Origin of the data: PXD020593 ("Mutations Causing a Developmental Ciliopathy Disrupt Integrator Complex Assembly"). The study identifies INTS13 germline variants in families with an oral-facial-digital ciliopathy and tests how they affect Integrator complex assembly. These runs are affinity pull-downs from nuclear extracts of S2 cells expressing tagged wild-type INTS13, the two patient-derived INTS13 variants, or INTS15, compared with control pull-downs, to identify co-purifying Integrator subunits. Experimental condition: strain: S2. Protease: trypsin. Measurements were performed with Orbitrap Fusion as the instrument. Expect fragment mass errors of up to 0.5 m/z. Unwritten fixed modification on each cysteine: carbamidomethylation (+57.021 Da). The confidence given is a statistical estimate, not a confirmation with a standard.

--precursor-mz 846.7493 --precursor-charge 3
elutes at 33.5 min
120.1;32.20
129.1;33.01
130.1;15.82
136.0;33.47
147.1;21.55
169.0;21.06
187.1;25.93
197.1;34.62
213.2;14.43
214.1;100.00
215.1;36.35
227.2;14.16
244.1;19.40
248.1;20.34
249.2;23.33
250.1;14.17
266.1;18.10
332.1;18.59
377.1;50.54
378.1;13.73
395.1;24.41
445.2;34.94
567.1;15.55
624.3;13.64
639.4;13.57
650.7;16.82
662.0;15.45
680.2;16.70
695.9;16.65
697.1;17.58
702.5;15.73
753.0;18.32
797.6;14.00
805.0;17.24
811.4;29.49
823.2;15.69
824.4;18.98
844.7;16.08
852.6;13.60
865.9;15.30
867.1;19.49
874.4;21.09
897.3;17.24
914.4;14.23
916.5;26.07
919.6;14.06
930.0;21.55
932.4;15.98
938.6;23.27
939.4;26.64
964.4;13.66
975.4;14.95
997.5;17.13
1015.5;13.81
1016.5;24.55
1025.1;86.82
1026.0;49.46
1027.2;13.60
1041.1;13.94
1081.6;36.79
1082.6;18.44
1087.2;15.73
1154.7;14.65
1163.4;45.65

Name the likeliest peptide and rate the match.
VNYLGEDQHFGPEQLTAMLFTK
Chance of being right: 99%

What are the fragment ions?
immonium F 120.1
y1-18 129.1
immonium Y 136.0
y1 147.1
b2-17 197.1
b2 214.1
y2 248.1
b3 377.1
y3 395.1
y5 639.4
y7 811.4
y15(2+) 874.4
y16(2+) 932.4
y18(2+) 1025.1
y19(2+) 1081.6
y20(2+) 1163.4

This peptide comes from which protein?
Hsc70Cb, isoform G (Hsp110, M9MSL3, Drosophila melanogaster), residues 103 to 124.

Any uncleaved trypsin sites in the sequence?
None present.

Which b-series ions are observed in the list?
b2 and b3.

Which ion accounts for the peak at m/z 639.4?
m/z 639.4 is labelled y5, which refers to the last 5 residues (MLFTK), charge 1+.